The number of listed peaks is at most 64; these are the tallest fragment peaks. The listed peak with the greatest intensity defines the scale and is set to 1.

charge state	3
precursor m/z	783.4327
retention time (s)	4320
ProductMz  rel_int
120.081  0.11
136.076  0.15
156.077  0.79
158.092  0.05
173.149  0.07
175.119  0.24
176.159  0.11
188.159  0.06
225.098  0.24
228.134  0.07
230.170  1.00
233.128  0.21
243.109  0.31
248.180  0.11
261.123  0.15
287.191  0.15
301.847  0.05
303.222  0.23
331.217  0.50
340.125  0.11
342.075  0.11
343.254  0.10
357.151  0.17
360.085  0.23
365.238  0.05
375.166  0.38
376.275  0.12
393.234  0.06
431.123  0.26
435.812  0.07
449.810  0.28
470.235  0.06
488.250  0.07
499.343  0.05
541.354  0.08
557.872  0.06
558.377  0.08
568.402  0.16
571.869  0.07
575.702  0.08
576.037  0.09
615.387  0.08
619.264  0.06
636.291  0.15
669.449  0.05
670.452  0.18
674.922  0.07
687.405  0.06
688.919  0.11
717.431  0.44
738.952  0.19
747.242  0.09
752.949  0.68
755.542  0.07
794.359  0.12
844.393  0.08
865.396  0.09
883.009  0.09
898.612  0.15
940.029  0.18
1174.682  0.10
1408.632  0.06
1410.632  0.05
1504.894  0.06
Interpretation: [+229.1629]-TPLK[+229.1629]PFSFGAPYNLNSH
Probability correct: 0.99
Runners-up: none
Precursor error: +1.4 ppm
Bond coverage: 13 of 16
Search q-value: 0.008
Measured neutral mass: 2347.276 Da
Fragment matches:
120.081  Imm-F
136.076  Imm-Y
156.077  y1
225.098  y2-H2O
228.134  int(NL)
230.170  tag ion
233.128  int(PY-CO)
243.109  y2
261.123  int(PY)
303.222  a1
331.217  b1
340.125  y3-NH3
357.151  y3
375.166  int(PYN)
449.810  b4²⁺
470.235  y4
488.250  int(PYNL)
541.354  b3
568.402  int(PLK[+229.1629])
571.869  b6²⁺
615.387  b7²⁺
688.919  b8²⁺
717.431  b9²⁺
752.949  b10²⁺
844.393  y7
883.009  b12²⁺
898.612  b4
940.029  b13²⁺
1504.894  b10

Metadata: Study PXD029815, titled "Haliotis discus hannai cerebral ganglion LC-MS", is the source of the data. Taxonomy: Haliotis discus hannai. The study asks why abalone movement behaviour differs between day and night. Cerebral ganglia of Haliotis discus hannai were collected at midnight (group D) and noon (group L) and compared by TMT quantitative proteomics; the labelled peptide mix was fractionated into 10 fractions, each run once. Recorded for this sample: run type: fraction series; material: cerebral ganglion; time of day: 00:00 (group D) and 12:00 (group L) mixed in TMT set. Cleaved with trypsin. For these measurements the instrument was LTQ FT and fragmentation was done by HCD.